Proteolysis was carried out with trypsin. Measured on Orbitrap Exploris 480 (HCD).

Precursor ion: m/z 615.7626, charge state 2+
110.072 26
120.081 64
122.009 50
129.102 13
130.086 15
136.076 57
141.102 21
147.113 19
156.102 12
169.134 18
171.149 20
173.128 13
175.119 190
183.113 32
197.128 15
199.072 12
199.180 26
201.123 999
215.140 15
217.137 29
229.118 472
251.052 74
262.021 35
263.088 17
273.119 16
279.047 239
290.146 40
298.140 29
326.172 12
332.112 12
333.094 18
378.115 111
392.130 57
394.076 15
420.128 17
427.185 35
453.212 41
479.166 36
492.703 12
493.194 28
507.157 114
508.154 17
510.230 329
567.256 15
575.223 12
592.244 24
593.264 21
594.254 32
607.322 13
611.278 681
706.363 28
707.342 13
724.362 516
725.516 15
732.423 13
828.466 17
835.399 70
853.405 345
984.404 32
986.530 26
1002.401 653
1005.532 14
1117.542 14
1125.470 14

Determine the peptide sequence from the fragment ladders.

The precursor m/z of 615.7626 at charge 2+ translates to a neutral mass of 1229.511 Da.

The y ions, taken from the C-terminus, build up from water plus a proton (19.018):
y1 175.119: +156.101 = R
y2 290.146: +115.027 = D
y3 453.212: +163.066 = Y
y4 510.230: +57.018 = G
y5 611.278: +101.048 = T
y6 724.362: +113.084 = L/I
y7 853.405: +129.043 = E
y8 1002.401: +148.996 = C(+45.99)
End of the y ladder to MH+: 228.12 = possibly D + L/I, or E + V (order not shown)

b ladder, starting at 1.007 for a proton, read from the N-terminus:
b2 229.118: +228.111 = possibly D + L/I, or E + V, or M + P (order not shown)
b3 378.115: +148.997 = C(+45.99)
b4 507.157: +129.042 = E

Putting the steps together: [228.111]C(mmts)ELTGYDR. This is not a full sequence. Any L could be I.

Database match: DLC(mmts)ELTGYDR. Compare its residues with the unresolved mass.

228.111 = DL (calculated 228.111)
The whole peptide comes to 1229.506 Da, against 1229.511 measured.

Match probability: 0.99
Identified fragments: a2+ 201.123, y5+ 611.278, y8+ 1002.401, y6+ 724.362, b2+ 229.118, y7+ 853.405, y4+ 510.230, internal C(mmts)E 279.047, y1+ 175.119, b4+ 507.157, b3+ 378.115, internal C(mmts)E-CO 251.052, y7-H2O+ 835.399, imm Y 136.076, internal LC(mmts)E 392.130, y3+ 453.212, y2+ 290.146, a4+ 479.166, y5-NH3+ 594.254, y8-NH3++ 493.194, y5-H2O+ 593.264, internal LC(mmts) 263.088, y2-NH3+ 273.119, internal LT 215.140, internal LT-H2O 197.128, y6-NH3+ 707.342, y8-H2O++ 492.703